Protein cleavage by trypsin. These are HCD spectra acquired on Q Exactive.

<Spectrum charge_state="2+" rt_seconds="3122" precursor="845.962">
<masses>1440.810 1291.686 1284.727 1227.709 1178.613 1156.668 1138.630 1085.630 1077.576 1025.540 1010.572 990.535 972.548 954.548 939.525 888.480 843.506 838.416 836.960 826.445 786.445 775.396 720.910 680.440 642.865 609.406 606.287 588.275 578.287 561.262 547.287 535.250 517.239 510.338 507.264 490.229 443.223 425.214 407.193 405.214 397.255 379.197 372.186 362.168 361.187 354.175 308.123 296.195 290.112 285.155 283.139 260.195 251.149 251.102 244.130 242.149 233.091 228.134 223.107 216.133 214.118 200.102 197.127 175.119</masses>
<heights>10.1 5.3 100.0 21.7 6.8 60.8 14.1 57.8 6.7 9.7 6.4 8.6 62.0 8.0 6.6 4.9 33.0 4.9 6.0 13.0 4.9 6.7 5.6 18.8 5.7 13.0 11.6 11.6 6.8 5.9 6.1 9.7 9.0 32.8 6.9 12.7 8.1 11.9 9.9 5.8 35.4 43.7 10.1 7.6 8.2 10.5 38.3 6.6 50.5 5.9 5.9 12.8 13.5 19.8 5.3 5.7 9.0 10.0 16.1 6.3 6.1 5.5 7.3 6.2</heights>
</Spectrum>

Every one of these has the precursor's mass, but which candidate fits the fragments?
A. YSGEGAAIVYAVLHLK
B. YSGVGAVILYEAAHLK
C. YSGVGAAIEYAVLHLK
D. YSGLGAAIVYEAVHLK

Choice C, YSGVGAAIEYAVLHLK.

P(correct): 99%
Fragment ions: 200.102 internal-GAA, 214.118 internal-GVG, 223.107 a2, 228.134 internal-VGA, 233.091 b2-H2O, 244.130 internal-SGV, 251.102 b2, 251.149 internal-LH, 260.195 y2, 285.155 internal-GVGA, 290.112 b3-H2O, 308.123 b3, 379.197 a4, 397.255 y3, 407.193 b4, 510.338 y4, 517.239 b6-H2O, 535.250 b6, 578.287 a7, 588.275 b7-H2O, 606.287 b7, 609.406 y5, 642.865 y12^2, 680.440 y6, 720.910 y14^2, 836.960 prec-H2O^2, 843.506 y7, 972.548 y8, 1085.630 y9, 1156.668 y10, 1227.709 y11, 1284.727 y12, 1440.810 y14